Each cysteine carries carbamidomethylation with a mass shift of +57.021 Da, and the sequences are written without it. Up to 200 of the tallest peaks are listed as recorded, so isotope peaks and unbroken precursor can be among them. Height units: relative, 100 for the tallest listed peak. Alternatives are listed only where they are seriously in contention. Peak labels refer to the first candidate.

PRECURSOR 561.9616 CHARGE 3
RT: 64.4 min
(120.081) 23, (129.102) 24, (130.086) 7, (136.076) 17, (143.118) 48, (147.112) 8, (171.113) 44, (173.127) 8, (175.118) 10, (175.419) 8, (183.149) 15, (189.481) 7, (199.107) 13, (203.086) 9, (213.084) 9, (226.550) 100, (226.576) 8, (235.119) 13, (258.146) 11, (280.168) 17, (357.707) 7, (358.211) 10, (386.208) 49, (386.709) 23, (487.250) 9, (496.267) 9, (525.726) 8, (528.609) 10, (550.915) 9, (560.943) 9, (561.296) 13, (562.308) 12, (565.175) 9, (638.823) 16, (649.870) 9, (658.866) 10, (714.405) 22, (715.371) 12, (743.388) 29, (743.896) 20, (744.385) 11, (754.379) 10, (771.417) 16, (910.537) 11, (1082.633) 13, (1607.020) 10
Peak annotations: imm(F) (120.081), a2+ (171.113), y1+ (175.118), b2+ (199.107), y4++ (280.168), internal-PLF (358.211), y6++ (386.208), y6++ isotope (386.709), y12++ (743.388), y6-NH3+ (754.379)
Leading candidate: TPPLFEIDPDEVRR
Confidence: 0.90
PTMs: none; Chemical formula: C75H118N20O24; Intensity explained: 30%; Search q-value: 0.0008; Source protein: Protein kinase domain-containing protein (FOMPIDRAFT_1166648, S8E1Q0); Observed mass: 1682.863 Da; Residues whose order the peaks leave open: T1-P2, P3-D8, P9-D10, E11-R13

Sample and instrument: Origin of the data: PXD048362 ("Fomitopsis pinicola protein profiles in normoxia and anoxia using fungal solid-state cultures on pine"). The sample material stems from Fomitopsis pinicola. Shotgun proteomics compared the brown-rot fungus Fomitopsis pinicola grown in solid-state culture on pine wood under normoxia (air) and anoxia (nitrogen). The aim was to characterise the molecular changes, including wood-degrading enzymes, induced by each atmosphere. Peptides were produced with trypsin as the protease. Run on Orbitrap Exploris 480.